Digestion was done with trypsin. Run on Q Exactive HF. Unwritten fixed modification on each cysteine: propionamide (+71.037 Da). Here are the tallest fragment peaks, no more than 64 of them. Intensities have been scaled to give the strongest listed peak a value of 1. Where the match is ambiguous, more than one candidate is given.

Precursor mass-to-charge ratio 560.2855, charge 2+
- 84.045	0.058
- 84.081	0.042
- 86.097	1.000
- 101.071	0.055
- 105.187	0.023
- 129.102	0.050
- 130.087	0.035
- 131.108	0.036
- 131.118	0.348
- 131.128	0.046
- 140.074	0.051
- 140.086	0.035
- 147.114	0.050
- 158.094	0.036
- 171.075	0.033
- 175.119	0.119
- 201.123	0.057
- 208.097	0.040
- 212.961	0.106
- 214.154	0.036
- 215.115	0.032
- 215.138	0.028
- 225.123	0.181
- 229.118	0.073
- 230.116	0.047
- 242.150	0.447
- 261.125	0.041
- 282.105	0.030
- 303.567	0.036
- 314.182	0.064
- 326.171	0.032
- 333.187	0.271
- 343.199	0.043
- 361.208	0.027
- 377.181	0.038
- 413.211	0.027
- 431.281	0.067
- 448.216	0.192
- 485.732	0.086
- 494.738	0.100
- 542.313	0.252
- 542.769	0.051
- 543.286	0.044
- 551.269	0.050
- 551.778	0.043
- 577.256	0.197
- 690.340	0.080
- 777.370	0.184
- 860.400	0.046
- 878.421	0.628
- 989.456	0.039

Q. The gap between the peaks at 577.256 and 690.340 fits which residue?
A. Observed difference: 113.084. Matching residue: leucine or isoleucine (L/I). Residue mass: 113.084.

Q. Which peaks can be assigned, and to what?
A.
y1: 175.12
y3: 333.19
y4: 448.22
y5: 577.26
y6: 690.34
y7: 777.37
y8: 878.42
b2: 242.15
b3: 343.20
y1-NH3: 158.09
y9-NH3: 989.46
y9-H2O²⁺: 494.74
b2-NH3: 225.12
b3-NH3: 326.17
a2: 214.15
int SL: 201.12
imm E-H2O: 84.05
imm L/I: 86.10
imm Q: 101.07

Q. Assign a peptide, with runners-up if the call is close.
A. LQTSLEN[Deamidated]GTR
Chance of being right: 0.99

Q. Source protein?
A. peptidylprolyl isomerase (FKBP8, A0A3Q1LK42), residues 160 to 169; it is shared, with other genes numbering 1.

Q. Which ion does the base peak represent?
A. Assignment for m/z 86.097: imm L/I, i.e. the immonium ion of leucine or isoleucine.